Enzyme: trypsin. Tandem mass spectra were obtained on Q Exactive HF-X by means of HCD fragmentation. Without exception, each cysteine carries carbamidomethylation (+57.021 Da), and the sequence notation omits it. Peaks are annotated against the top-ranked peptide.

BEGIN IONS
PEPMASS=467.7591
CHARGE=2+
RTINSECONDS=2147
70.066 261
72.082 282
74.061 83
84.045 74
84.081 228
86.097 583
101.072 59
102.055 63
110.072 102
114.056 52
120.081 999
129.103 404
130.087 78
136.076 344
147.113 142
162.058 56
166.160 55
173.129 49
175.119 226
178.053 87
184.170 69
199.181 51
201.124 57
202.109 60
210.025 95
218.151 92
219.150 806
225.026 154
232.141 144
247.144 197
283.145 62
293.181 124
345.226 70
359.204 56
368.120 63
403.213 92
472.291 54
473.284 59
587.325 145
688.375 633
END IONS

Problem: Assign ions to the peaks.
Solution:
| m/z | ion |
|---|---|
| 72.082 | imm(V) |
| 74.061 | imm(T) |
| 84.045 | imm(Q-NH3) |
| 86.097 | imm(L/I) |
| 101.072 | imm(Q) |
| 120.081 | imm(F) |
| 173.129 | internal VT-CO |
| 175.119 | y1 |
| 201.124 | internal VT |
| 219.150 | a2 |
| 232.141 | y2 |
| 247.144 | b2 |
| 345.226 | y3 |
| 473.284 | y4 |
| 587.325 | y5 |
| 688.375 | y6 |

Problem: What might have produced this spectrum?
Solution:
1. FVTNQLGR (high, 99%)